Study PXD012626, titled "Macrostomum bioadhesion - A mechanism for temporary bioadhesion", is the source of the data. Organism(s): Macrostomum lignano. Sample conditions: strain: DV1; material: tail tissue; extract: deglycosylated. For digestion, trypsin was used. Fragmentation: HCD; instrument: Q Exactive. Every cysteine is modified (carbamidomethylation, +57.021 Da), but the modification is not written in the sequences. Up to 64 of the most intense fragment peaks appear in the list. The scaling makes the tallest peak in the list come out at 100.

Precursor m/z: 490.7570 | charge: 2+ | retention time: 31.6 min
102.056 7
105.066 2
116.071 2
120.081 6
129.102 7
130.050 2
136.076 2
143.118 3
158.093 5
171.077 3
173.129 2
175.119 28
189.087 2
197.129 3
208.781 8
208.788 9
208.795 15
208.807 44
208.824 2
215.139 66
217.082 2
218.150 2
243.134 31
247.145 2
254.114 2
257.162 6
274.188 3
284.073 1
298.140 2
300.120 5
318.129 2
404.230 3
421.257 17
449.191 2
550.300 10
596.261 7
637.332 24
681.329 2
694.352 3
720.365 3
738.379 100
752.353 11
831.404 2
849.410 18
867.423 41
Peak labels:
imm(E) 102.056
imm(F) 120.081
y1-NH3 158.093
internal-TS-H2O 171.077
y1 175.119
internal-TS 189.087
a2 215.139
internal-SE 217.082
b2 243.134
internal-FV 247.145
y2-NH3 257.162
y2 274.188
internal-ETS-H2O 300.120
internal-ETS 318.129
y3-NH3 404.230
y3 421.257
y4 550.300
y5 637.332
y6-H2O 720.365
y6 738.379
y7-H2O 849.410
y7 867.423
Call: IETSEFVR
ID confidence: near certain, 99%
Mods: none
Error: +2.0 ppm
Explained intensity: 74%
Observed mass: 979.499 Da
Residues whose order the peaks leave open: none